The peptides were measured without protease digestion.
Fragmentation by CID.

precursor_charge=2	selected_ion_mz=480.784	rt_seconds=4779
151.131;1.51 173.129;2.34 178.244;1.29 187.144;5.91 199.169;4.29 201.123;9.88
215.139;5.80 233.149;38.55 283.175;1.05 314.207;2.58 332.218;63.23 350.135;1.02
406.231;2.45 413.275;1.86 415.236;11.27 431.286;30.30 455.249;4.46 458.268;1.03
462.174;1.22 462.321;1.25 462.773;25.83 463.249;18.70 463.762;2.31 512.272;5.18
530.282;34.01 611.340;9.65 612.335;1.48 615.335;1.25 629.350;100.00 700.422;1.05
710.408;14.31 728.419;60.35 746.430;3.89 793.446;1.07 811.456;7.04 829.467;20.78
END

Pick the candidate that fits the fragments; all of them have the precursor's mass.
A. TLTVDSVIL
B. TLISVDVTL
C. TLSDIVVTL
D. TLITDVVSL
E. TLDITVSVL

C, that is, TLSDIVVTL.

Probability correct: 0.99
Fragment matches:
629.35	b6
332.22	y3
728.42	b7
233.15	y2
530.28	b5
431.29	y4
829.47	b8
710.41	b7-H2O
201.12	LS internal
611.34	b6-H2O
811.46	b8-H2O
187.14	a2
215.14	b2
512.27	b5-H2O
746.43	y7
314.21	y3-H2O
173.13	LS-CO internal
413.28	y4-H2O
700.42	a7